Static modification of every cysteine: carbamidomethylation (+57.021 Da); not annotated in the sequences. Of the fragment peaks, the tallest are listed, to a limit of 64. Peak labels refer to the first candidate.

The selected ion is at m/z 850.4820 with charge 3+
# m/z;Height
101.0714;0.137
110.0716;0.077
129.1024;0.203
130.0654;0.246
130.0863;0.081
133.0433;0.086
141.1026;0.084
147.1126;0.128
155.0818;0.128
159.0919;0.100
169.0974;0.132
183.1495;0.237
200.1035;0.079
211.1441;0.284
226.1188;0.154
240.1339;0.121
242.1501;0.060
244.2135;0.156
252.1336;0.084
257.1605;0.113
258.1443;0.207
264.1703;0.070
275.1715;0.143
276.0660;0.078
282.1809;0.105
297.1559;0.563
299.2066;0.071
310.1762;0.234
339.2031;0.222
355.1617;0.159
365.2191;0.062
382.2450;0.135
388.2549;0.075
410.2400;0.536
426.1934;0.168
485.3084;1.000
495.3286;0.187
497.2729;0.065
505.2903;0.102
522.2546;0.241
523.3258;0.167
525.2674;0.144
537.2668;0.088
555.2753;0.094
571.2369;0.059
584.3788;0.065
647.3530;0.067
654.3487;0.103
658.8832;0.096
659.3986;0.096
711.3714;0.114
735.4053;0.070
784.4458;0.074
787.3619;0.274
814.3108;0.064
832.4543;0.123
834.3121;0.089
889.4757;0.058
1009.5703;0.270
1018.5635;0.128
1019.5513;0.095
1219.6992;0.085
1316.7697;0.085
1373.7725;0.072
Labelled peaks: 101.0714 (Imm-Q), 129.1024 (y1-H2O), 130.0863 (y1-NH3), 141.1026 (int(PA-CO)), 147.1126 (y1), 155.0818 (int(GP)), 169.0974 (int(PA)), 183.1495 (a2), 200.1035 (int(AQ)), 211.1441 (b2), 226.1188 (int(PQ)), 242.1501 (int(QL)), 252.1336 (int(GPP)), 257.1605 (y2-H2O), 258.1443 (y2-NH3), 264.1703 (b3-H2O), 275.1715 (y2), 282.1809 (b3), 297.1559 (int(PAQ)), 339.2031 (int(QLP)), 355.1617 (int(PQE)), 365.2191 (int(GPPL)), 382.2450 (a4), 388.2549 (y3), 410.2400 (b4), 485.3084 (y4), 495.3286 (a5), 505.2903 (y9++), 523.3258 (b5), 525.2674 (int(PQEAV)), 555.2753 (int(PAEKE)), 584.3788 (y5), 654.3487 (int(PAEKEV)), 658.8832 (y12++), 784.4458 (y7), 1009.5703 (y9), 1219.6992 (y11), 1316.7697 (y12), 1373.7725 (y13)
Candidate: LPAQLPAEKEVGPPLPQEAVPLQK 0.99
Modified residues: none | Explained intensity: 69% | Backbone bonds with an ion: 14 of 23 | Protein: Extracellular matrix protein 1 (ECM1, Q16610) | Location: 92-115 | Species: Homo sapiens | Neutral mass: 2548.424 Da | Order not fixed by the main ion series: L1-P2, P6-V11, P14-L15, P16-Q17, E18-A19

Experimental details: The sample derives from Homo sapiens. Sample conditions: material: primary macrophages; treatment: influenza A virus infection (H3N2 Udorn); time: 6 h; extract: phosphopeptide enrichment (iron affinity); method: Q Exactive positive DDA top10 HCD, 110 min gradient. The peptide ions were fragmented by HCD.